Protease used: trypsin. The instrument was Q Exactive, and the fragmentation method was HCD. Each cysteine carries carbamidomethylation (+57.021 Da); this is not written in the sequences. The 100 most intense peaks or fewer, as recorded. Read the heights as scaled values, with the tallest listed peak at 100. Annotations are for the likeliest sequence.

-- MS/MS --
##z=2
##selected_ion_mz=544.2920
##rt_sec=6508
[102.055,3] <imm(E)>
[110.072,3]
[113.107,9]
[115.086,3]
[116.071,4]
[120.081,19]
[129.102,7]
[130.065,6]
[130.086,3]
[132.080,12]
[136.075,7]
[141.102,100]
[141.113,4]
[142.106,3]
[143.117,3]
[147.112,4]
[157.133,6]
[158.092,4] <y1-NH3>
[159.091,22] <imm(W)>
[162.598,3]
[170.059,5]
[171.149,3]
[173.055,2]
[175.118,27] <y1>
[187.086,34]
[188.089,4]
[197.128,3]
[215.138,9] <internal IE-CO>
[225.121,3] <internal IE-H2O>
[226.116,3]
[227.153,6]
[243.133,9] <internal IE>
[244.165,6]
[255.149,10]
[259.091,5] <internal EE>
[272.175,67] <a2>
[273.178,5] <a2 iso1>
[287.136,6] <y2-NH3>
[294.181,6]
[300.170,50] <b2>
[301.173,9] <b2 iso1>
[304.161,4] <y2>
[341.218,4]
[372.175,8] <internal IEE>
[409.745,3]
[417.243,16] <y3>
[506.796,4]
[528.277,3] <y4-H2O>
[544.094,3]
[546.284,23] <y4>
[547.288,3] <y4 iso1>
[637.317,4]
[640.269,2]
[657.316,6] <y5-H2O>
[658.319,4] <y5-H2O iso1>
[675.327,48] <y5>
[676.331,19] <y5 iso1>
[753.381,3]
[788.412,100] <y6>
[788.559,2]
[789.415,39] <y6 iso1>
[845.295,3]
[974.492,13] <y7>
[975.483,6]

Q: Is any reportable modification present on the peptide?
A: No modification to report.

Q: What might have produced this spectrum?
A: {"LWIEELER": "near certain, 99%"}